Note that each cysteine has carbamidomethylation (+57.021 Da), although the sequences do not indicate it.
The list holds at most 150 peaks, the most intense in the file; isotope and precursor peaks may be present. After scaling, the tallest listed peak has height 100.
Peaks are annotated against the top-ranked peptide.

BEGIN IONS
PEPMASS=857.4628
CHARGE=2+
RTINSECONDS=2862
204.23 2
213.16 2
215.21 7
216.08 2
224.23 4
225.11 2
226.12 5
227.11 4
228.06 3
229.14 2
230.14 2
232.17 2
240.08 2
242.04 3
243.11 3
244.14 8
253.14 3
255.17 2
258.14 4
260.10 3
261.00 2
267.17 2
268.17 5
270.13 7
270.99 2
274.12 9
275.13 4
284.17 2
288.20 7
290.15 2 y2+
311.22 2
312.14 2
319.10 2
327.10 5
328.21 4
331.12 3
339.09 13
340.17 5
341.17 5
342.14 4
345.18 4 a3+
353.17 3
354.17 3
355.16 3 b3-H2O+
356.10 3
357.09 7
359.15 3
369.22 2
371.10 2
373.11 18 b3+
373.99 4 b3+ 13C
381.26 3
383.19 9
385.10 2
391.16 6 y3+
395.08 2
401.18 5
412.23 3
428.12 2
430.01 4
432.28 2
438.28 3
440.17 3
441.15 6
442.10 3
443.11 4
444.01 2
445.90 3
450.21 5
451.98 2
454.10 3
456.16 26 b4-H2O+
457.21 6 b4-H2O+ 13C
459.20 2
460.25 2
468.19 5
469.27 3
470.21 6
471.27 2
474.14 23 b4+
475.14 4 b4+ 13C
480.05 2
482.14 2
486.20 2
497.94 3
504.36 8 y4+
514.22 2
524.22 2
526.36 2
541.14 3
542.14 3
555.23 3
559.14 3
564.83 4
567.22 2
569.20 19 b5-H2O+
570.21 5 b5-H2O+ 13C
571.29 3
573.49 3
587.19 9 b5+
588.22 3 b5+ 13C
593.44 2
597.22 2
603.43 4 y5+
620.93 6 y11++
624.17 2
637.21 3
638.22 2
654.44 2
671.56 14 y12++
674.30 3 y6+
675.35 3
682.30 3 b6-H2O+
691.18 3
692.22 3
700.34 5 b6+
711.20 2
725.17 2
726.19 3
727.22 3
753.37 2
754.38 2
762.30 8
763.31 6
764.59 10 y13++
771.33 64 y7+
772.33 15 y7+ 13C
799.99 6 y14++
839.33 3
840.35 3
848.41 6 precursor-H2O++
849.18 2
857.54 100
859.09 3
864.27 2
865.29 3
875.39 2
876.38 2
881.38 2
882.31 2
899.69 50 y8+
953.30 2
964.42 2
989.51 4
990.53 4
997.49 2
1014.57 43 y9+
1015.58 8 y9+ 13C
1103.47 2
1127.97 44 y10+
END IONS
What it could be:
1. DAWTLLDKPAVITDR (confidence 99%)
Modified residues: none
Mass error: +0.8 ppm
Cleavages seen: 13 of 14
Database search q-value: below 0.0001
From protein: Polyketide synthase PksJ (pksJ, P40806)
Species: Bacillus subtilis
Observed mass: 1712.911 Da

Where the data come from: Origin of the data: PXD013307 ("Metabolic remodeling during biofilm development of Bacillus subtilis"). This sample is of Bacillus subtilis subsp. subtilis NCIB 3610 = ATCC 6051 = DSM 10 origin. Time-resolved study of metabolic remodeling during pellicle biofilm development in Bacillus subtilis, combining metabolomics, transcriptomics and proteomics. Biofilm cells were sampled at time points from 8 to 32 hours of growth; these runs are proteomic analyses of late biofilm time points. The sample: strain: NCIB 3610; material: pellicle biofilm cells; time: 28 h. Proteins were digested with trypsin. Fragmentation was carried out by HCD. Fragment masses are of low resolution, good to about 0.5 m/z.